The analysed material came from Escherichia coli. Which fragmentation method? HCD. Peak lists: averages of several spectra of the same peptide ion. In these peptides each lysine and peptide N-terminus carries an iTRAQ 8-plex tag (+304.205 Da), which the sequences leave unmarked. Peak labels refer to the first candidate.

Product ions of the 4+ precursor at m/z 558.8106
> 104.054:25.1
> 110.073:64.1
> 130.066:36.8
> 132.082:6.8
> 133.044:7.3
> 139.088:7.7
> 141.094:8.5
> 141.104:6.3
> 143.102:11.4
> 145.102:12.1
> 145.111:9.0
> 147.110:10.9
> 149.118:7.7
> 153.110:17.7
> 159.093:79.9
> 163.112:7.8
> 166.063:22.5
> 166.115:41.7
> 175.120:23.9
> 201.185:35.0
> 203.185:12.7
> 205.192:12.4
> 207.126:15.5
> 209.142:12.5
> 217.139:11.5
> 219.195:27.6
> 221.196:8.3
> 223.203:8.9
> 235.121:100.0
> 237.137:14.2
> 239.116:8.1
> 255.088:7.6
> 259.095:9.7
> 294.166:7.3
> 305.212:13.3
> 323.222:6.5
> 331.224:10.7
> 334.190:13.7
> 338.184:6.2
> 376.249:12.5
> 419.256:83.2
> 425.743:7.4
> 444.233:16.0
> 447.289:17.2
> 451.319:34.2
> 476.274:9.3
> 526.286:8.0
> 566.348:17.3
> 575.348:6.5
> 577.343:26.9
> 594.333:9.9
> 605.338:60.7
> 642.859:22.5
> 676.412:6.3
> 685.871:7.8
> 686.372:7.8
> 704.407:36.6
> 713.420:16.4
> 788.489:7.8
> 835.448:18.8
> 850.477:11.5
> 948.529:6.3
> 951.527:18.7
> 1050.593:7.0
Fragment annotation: 451.319 (y_1+ +K) | 566.348 (y_2+ +D) | 713.420 (y_3+ +F) | 850.477 (y_4+ +H) | 425.743 (y_4++) | 951.527 (y_5+ +T) | 1050.593 (y_6+ +V) | 594.333 (y_7++ +H) | 642.859 (y_8++ +P) | 419.256 (b_1+ +N) | 605.338 (b_2+ +W) | 704.407 (b_3+ +V) | 835.448 (b_4+ +M) | 948.529 (b_5+ +I) | 577.343 (a_2+) | 676.412 (a_3+) | 207.126 (internal PH-CO) | 209.142 (internal HV-CO) | 235.121 (internal PH) | 237.137 (internal HV) | 239.116 (internal TH) | 334.190 (internal PHV) | 338.184 (internal HVT) | 104.054 (imm(M)) | 110.073 (imm(H)) | 159.093 (imm(W)) | 305.212 (cleaved tag)
Call: NWVMIPHVTHFDK
Estimated confidence: 99%
Mods: only the fixed ones
Calculated mass: 2231.2135 Da
Backbone bonds with an ion: 12 of 12
Protein: Dihydrolipoyllysine-residue acetyltransferase component of pyruvate dehydrogenase complex (aceF, P06959)
Taxon: Escherichia coli
Stretches of unproven order: none